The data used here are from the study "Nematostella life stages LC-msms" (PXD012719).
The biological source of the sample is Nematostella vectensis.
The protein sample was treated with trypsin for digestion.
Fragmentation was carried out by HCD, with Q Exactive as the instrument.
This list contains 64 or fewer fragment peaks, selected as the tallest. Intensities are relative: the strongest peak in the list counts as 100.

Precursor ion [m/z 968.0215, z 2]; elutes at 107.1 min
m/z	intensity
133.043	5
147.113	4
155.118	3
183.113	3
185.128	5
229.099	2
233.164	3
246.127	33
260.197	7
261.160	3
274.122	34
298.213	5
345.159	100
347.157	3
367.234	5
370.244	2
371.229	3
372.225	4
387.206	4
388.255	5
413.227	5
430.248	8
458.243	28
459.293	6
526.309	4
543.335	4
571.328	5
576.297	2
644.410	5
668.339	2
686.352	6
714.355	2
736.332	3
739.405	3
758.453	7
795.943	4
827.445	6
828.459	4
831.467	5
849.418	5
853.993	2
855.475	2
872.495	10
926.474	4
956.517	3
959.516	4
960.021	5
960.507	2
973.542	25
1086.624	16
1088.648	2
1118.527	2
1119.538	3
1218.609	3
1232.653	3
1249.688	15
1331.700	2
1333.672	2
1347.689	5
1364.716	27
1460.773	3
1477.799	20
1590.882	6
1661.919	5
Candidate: C(+57.02)LALLDYLTNNK(+57.02)AQLK [90%]
Mods: carbamidomethylation on C1 and carbamidomethylation on K12
Elemental formula: C85H143N23O26S
Calculated monoisotopic mass: 1934.0295 Da
Precursor error: -0.6 ppm
Protein: Vitellogenin (NEMVEDRAFT_v1g205229, A7S177)
Protein positions: 48-63
Peak assignments:
133.043	5	a1
147.113	4	y1
155.118	3	none
183.113	3	none
185.128	5	internal LA
229.099	2	none
233.164	3	none
246.127	33	a2
260.197	7	y2
261.160	3	none
274.122	34	b2
298.213	5	internal LAL
345.159	100	b3
347.157	3	none
367.234	5	none
370.244	2	y3-H2O
371.229	3	y3-NH3
372.225	4	none
387.206	4	none
388.255	5	y3
413.227	5	none
430.248	8	a4
458.243	28	b4
459.293	6	y4
526.309	4	none
543.335	4	a5
571.328	5	b5
576.297	2	none
644.410	5	y5
668.339	2	b6-H2O
686.352	6	b6
714.355	2	none
736.332	3	none
739.405	3	y12++
758.453	7	y6
795.943	4	y13++
827.445	6	none
828.459	4	none
831.467	5	y14++
849.418	5	b7
853.993	2	none
855.475	2	y7-NH3
872.495	10	y7
926.474	4	none
956.517	3	y8-NH3
959.516	4	precursor-NH3++
960.021	5	precursor-NH3++ M+1
960.507	2	none
973.542	25	y8
1086.624	16	y9
1088.648	2	none
1118.527	2	none
1119.538	3	none
1218.609	3	none
1232.653	3	y10-NH3
1249.688	15	y10
1331.700	2	none
1333.672	2	none
1347.689	5	y11-NH3
1364.716	27	y11
1460.773	3	y12-NH3
1477.799	20	y12
1590.882	6	y13
1661.919	5	y14